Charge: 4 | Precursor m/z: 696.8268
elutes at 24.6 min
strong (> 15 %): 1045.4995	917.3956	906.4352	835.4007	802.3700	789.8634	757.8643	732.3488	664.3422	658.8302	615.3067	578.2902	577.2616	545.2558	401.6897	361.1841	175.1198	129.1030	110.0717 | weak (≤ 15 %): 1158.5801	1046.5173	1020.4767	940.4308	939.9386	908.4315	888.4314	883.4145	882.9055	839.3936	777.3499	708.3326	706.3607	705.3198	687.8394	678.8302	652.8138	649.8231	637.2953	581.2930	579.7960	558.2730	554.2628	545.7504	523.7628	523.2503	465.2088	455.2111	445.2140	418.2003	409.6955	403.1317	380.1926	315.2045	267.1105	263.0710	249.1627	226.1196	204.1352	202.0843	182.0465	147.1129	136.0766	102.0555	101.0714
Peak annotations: y1 +R (175.1198) | y3 +AD (361.1841) | y5 +TD (577.2616) | y6 +Q (705.3198) | y7 +P (802.3700) | y7++ (401.6897) | y8 +D (917.3956) | y9 +K (1045.4995) | y9++ (523.2503) | y10 +L (1158.5801) | y10++ (579.7960) | y11++ +A (615.3067) | y12++ +S (658.8302) | y13++ +M[+15.9949] (732.3488) | y14++ +D (789.8634) | y15++ +V (839.3936) | y16++ +S (882.9055) | y17++ +N (939.9386) | b4 (465.2088) | b5 +I (578.2902) | b6 +Q (706.3607) | b7 +E (835.4007) | b7++ (418.2003) | b8 +A (906.4352) | b9 +N (1020.4767) | b10++ +S (554.2628) | y12-H2O++ (649.8231) | y14-CH4SO++ (757.8643) | b7-NH3++ (409.6955) | b8-H2O (888.4314) | b8-NH3++ (445.2140) | b10-H2O++ (545.2558) | b10-NH3++ (545.7504) | internal-NS (202.0843) | internal-PQ (226.1196) | internal-DM[+15.9949] (263.0710) | internal-HE (267.1105) | internal-HEI (380.1926) | imm Q (101.0714) | imm E (102.0555) | imm H (110.0717) | y16++ 13C (883.4145)
Candidates, best first:
* TPHEIQEANSVDM[+15.9949]SALKDPQTDADR: confident
Modifications: oxidation on M13
Elemental formula: C113H182N34O46S
Monoisotopic mass: 2783.2668 Da
Protein: Cytochrome b-c1 complex subunit Rieske, mitochondrial (RIP1, P08067)
Protein positions: 122-146

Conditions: The sample was obtained from Saccharomyces cerevisiae. Protease: trypsin. Fragmentation | HCD.